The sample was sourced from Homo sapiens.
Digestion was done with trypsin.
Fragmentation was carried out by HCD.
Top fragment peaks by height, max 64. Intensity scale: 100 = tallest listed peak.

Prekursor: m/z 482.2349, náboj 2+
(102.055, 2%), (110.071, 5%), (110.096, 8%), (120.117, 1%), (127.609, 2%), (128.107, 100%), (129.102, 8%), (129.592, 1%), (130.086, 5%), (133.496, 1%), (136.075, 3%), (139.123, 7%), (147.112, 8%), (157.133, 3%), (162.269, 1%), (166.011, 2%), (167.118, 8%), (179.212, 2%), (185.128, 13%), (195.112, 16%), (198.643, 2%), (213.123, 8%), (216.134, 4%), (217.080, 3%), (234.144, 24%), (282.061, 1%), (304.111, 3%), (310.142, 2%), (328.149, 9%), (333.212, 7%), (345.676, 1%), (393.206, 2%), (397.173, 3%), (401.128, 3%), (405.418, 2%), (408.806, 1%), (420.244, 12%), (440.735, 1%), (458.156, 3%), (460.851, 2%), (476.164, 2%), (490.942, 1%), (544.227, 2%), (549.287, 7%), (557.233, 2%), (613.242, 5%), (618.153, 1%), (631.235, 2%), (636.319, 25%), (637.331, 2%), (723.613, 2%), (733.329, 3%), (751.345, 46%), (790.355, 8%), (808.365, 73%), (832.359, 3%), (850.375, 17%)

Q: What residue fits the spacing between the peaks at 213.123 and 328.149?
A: The distance between the peaks is 115.026, which fits the residue mass of aspartate (D), 115.027.

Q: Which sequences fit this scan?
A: [Acetyl]-LGDSESVSK (99%)

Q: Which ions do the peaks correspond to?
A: {"imm(E)": 102.055, "a1": 128.107, "y1-H2O": 129.102, "y1-NH3": 130.086, "y1": 147.112, "a2": 185.128, "b2-H2O": 195.112, "b2": 213.123, "y2-H2O": 216.134, "internal SE": 217.080, "y2": 234.144, "internal SES": 304.111, "b3-H2O": 310.142, "b3": 328.149, "y3": 333.212, "b4-H2O": 397.173, "y4": 420.244, "b5": 544.227, "y5": 549.287, "b6-H2O": 613.242, "y6": 636.319, "y7-H2O": 733.329, "y7": 751.345, "y8-H2O": 790.355, "y8": 808.365}

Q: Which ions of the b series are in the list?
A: b2, b3 and b5.